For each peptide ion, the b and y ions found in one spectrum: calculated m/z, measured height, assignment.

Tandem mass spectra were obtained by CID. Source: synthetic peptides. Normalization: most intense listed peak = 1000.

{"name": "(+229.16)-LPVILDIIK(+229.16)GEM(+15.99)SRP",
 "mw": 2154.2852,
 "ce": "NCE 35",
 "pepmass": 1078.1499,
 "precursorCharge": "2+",
 "mz_values": [343.254, 765.544, 858.500, 880.570, 907.026, 993.655, 1020.618, 1106.739, 1275.729, 1390.756, 1463.997, 1616.924, 1650.061, 1813.046],
 "intensity_values": [250, 375, 125, 1000, 375, 125, 1000, 250, 500, 250, 125, 125, 125, 375],
 "label": ["b1", "b5", "y13^2", "b6", "y14^2", "b7", "b14^2", "b8", "y9", "y10", "b9", "y12", "b11", "y14"]}

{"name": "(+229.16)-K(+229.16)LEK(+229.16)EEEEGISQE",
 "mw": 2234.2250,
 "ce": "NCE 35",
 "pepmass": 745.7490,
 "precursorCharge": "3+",
 "mz_values": [276.119, 294.218, 350.760, 363.151, 415.281, 476.235, 533.257, 587.428, 593.910, 658.431, 662.299, 700.512, 703.846, 722.953, 768.367, 787.474, 791.342, 829.555, 851.995, 880.506, 920.384, 937.048, 980.564, 1044.593],
 "intensity_values": [20, 10, 20, 60, 60, 10, 20, 220, 80, 120, 30, 50, 40, 150, 10, 110, 20, 20, 310, 440, 20, 1000, 350, 100],
 "label": ["y2", "b1^2", "b2^2", "y3", "b3^2", "y4", "y5", "b1", "b4^2", "b5^2", "y6", "b2", "y10^2", "b6^2", "y11^2", "b7^2", "y7", "b3", "b8^2", "b9^2", "y8", "b10^2", "b11^2", "b12^2"]}

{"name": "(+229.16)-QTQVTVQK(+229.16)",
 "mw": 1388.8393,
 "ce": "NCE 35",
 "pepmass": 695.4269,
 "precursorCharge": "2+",
 "mz_values": [358.229, 376.276, 459.276, 504.334, 516.816, 587.335, 603.403, 686.403, 704.450, 787.451, 803.519, 886.520, 931.577, 1014.578, 1032.625],
 "intensity_values": [350, 525, 150, 525, 50, 675, 325, 1000, 575, 325, 400, 250, 250, 300, 725],
 "label": ["b1", "y1", "b2", "y2", "y7^2", "b3", "y3", "b4", "y4", "b5", "y5", "b6", "y6", "b7", "y7"]}

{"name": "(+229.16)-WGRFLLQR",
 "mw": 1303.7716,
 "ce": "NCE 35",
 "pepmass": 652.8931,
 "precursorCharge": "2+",
 "mz_values": [303.178, 388.724, 416.250, 416.761, 445.272, 473.271, 501.808, 529.346, 565.837, 629.372, 676.414, 776.440, 832.515, 889.537, 1002.609, 1130.667],
 "intensity_values": [67, 100, 200, 50, 100, 117, 283, 117, 850, 283, 317, 50, 50, 183, 183, 1000],
 "label": ["y2", "b4^2", "b1", "y6^2", "y7^2", "b2", "b6^2", "y4", "b7^2", "b3", "y5", "b4", "y6", "y7", "b6", "b7"]}

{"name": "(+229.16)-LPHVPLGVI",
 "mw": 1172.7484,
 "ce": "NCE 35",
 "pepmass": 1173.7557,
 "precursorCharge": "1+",
 "mz_values": [343.254, 440.307, 498.329, 577.366, 597.397, 676.434, 734.456, 773.487, 831.509, 886.571, 943.593, 1042.661],
 "intensity_values": [120, 10, 180, 330, 60, 1000, 10, 10, 280, 50, 40, 130],
 "label": ["b1", "b2", "y5", "b3", "y6", "b4", "y7", "b5", "y8", "b6", "b7", "b8"]}

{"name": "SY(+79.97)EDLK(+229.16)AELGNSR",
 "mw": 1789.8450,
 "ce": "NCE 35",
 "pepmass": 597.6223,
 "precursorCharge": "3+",
 "mz_values": [175.119, 217.111, 262.151, 273.653, 331.069, 373.693, 376.194, 433.215, 460.112, 523.244, 546.299, 552.322, 558.762, 575.138, 623.284, 666.378, 675.342, 679.826, 688.223, 708.336, 730.899, 746.379, 765.358, 808.874, 852.414, 1045.480],
 "intensity_values": [30, 10, 20, 20, 130, 30, 210, 720, 120, 1000, 780, 560, 390, 250, 380, 320, 370, 740, 120, 150, 340, 540, 40, 10, 20, 20],
 "label": ["y1", "y4^2", "y2", "y5^2", "b2", "y7^2", "y3", "y4", "b3", "b6^2", "y5", "y8^2", "b7^2", "b4", "b8^2", "y10^2", "y6", "b9^2", "b5", "b10^2", "y11^2", "y7", "b11^2", "b12^2", "y12^2", "b6"]}

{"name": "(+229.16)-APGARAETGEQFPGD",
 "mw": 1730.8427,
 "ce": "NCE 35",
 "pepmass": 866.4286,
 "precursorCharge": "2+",
 "mz_values": [288.119, 301.207, 435.187, 441.753, 520.788, 526.319, 563.246, 585.309, 649.339, 682.420, 692.289, 716.329, 722.873, 749.310, 753.457, 771.399, 799.910, 882.500, 983.547, 1040.569, 1169.611, 1297.670, 1334.597, 1431.650, 1444.738],
 "intensity_values": [100, 110, 50, 30, 20, 10, 20, 210, 740, 30, 10, 30, 1000, 10, 10, 140, 220, 60, 30, 20, 100, 130, 10, 320, 250],
 "label": ["y3", "b1", "y4", "b7^2", "b9^2", "b4", "y5", "b10^2", "b11^2", "b5", "y6", "y14^2", "b12^2", "y7", "b6", "b13^2", "b14^2", "b7", "b8", "b9", "b10", "b11", "y13", "y14", "b12"]}

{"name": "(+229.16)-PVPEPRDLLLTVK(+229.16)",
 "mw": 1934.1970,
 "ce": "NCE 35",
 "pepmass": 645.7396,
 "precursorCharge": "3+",
 "mz_values": [376.276, 426.291, 453.274, 475.344, 510.787, 523.344, 567.329, 576.392, 593.890, 623.871, 652.387, 680.414, 689.476, 730.937, 755.464, 780.472, 802.560, 804.998, 915.644, 1030.671, 1133.652, 1246.736, 1359.820, 1509.920],
 "intensity_values": [380, 540, 70, 230, 130, 50, 20, 380, 40, 800, 1000, 130, 290, 60, 430, 90, 100, 60, 270, 240, 30, 10, 20, 10],
 "label": ["y1", "b2", "b6^2", "y2", "b7^2", "b3", "b8^2", "y3", "y8^2", "b9^2", "b4", "b10^2", "y4", "b11^2", "y11^2", "b12^2", "y5", "y12^2", "y6", "y7", "b8", "b9", "b10", "y11"]}

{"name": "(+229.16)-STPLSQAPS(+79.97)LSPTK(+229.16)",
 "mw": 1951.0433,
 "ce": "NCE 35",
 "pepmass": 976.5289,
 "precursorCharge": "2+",
 "mz_values": [317.202, 376.276, 418.250, 477.323, 515.303, 519.775, 555.294, 574.376, 619.323, 628.387, 661.408, 662.839, 715.419, 719.381, 767.908, 774.492, 818.431, 843.477, 914.514, 941.491, 1011.567, 1038.543, 1109.581, 1178.566, 1237.639, 1291.650, 1324.671, 1378.682, 1437.755, 1475.734, 1534.808, 1576.782],
 "intensity_values": [10, 230, 90, 50, 20, 10, 20, 310, 30, 120, 210, 80, 110, 60, 40, 250, 90, 280, 1000, 480, 140, 160, 70, 40, 20, 50, 60, 40, 100, 20, 40, 70],
 "label": ["b1", "y1", "b2", "y2", "b3", "y7^2", "y8^2", "y3", "y9^2", "b4", "y4", "y10^2", "b5", "y11^2", "y12^2", "y5", "y13^2", "b6", "b7", "y6", "b8", "y7", "y8", "b9", "y9", "b10", "y10", "b11", "y11", "b12", "y12", "b13"]}

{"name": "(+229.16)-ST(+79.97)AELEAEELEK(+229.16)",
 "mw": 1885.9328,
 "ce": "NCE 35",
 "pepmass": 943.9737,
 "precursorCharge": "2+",
 "mz_values": [317.202, 376.276, 498.216, 505.318, 569.253, 618.402, 695.369, 698.296, 747.445, 785.876, 811.380, 876.488, 947.525, 1011.460, 1076.567, 1140.502, 1189.651, 1269.545, 1318.694, 1382.629, 1389.731, 1511.672],
 "intensity_values": [70, 320, 240, 190, 80, 300, 20, 410, 280, 20, 270, 290, 90, 100, 330, 130, 510, 100, 290, 50, 1000, 90],
 "label": ["b1", "y1", "b2", "y2", "b3", "y3", "y10^2", "b4", "y4", "y11^2", "b5", "y5", "y6", "b7", "y7", "b8", "y8", "b9", "y9", "b10", "y10", "b11"]}

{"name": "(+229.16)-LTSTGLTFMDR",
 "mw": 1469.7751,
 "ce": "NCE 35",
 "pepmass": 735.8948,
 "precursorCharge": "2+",
 "mz_values": [290.146, 343.254, 421.186, 444.302, 514.247, 531.334, 568.255, 632.382, 669.302, 689.403, 782.387, 802.487, 839.408, 903.535, 940.456, 1027.488, 1050.603, 1128.535, 1181.644, 1296.671],
 "intensity_values": [30, 410, 50, 230, 10, 140, 90, 180, 150, 310, 60, 420, 250, 440, 200, 370, 190, 940, 120, 1000],
 "label": ["y2", "b1", "y3", "b2", "y9^2", "b3", "y4", "b4", "y5", "b5", "y6", "b6", "y7", "b7", "y8", "y9", "b8", "y10", "b9", "b10"]}